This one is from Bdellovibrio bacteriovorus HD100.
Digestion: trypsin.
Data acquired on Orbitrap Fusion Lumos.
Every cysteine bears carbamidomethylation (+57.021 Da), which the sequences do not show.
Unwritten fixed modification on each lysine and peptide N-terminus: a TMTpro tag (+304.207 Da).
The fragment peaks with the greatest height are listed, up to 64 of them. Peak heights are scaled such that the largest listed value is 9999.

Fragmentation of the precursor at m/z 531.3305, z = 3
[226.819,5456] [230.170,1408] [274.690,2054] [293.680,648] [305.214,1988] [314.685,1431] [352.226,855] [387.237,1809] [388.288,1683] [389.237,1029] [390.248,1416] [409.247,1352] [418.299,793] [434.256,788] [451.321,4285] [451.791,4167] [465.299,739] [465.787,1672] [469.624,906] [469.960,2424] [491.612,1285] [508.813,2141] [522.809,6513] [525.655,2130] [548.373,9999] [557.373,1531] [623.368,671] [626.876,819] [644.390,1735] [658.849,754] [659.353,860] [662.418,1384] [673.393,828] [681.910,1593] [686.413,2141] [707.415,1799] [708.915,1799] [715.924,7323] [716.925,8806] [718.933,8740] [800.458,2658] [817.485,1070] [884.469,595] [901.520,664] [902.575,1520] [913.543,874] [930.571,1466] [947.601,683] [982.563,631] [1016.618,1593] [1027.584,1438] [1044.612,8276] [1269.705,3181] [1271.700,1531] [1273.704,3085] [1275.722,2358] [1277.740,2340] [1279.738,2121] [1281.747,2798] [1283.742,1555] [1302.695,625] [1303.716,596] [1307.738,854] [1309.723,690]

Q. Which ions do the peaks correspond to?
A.
451.321: y1 +K
548.373: y2 +P
274.690: y2++
662.418: y3 +N
352.226: b3++ +RIE
817.485: b4 +N
409.247: b4++
930.571: b5 +L
465.787: b5++
1044.612: b6 +N
522.809: b6++
557.373: b2-NH3
686.413: b3-NH3
800.458: b4-NH3
913.543: b5-NH3
1027.584: b6-NH3
902.575: a5
1016.618: a6
525.655: precursor-NH3+++
305.214: whole tag

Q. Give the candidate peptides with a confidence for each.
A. RIENLNPK [fairly confident, 95%]